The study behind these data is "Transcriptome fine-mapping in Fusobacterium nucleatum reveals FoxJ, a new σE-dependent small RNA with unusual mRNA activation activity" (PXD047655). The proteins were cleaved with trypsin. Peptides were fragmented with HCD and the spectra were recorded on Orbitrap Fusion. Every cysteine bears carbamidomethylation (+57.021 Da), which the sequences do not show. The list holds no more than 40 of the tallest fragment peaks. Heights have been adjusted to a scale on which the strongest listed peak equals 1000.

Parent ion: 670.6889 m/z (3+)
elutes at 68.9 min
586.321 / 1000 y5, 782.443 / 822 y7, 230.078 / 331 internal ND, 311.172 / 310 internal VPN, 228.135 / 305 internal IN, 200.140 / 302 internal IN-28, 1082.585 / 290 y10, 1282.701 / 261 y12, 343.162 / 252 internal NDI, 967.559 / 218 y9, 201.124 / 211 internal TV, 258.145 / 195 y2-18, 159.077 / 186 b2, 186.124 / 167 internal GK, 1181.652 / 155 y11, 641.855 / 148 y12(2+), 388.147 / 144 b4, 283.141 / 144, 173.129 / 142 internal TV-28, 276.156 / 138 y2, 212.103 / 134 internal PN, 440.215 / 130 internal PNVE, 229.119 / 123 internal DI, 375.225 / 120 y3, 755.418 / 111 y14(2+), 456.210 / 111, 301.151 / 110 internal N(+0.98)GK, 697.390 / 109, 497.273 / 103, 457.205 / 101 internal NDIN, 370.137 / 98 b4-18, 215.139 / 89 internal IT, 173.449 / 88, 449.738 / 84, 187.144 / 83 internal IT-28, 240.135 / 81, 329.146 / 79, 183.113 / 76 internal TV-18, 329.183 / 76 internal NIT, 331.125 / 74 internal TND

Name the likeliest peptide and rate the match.
GTNDINITVN(+0.98)GKPVPNVEK [confident]

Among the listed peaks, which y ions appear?
y2, y3, y5, y7, y9, y10, y11, y12 and y14.

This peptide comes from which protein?
Fusobacterium outer membrane protein family (HMPREF0397_1154, D5RD69), residues 1448 to 1466.